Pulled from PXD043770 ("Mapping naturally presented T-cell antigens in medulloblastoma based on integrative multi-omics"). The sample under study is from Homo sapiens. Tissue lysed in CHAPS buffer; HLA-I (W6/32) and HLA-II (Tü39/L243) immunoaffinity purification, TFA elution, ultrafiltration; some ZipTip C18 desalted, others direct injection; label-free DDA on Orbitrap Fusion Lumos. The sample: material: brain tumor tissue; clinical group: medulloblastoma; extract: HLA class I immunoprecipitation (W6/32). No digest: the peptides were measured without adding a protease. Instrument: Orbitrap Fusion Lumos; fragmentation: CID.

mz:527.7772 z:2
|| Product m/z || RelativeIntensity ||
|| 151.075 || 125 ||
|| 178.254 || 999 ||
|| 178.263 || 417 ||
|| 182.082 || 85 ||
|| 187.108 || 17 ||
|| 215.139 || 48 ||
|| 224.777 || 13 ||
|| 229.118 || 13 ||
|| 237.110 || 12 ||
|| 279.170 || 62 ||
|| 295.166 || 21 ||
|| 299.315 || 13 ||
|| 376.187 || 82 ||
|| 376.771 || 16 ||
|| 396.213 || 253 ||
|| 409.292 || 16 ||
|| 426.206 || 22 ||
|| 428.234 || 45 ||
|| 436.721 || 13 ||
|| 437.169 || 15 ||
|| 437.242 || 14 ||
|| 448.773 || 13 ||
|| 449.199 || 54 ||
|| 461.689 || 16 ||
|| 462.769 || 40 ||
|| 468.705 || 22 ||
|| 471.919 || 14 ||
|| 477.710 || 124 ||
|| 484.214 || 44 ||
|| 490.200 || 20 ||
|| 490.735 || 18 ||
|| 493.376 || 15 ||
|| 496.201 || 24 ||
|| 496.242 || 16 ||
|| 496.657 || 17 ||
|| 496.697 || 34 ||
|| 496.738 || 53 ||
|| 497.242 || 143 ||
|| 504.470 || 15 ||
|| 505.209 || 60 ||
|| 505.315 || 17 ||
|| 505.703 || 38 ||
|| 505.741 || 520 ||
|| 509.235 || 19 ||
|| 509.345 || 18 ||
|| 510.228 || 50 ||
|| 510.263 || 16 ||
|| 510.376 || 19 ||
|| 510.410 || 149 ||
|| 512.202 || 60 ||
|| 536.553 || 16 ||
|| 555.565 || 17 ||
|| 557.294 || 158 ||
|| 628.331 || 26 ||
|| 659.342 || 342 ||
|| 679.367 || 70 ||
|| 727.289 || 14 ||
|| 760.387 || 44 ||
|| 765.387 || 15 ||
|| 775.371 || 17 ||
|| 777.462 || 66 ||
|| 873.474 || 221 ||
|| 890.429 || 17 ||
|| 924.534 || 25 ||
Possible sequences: {"VEFPSVTLY": 0.99}
Modified residues: none; Elemental formula: C51H75N9O15; Precursor mass error: +1.5 ppm; Explained intensity: 23%; Cleavages seen: 5 of 8; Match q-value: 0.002; Precursor neutral mass: 1053.540 Da
Peak labels: 659.342 [b6], 396.213 [y3], 873.474 [b8], 182.082 [y1], 376.187 [b3], 679.367 [y6], 760.387 [b7], 295.166 [y2], 229.118 [b2]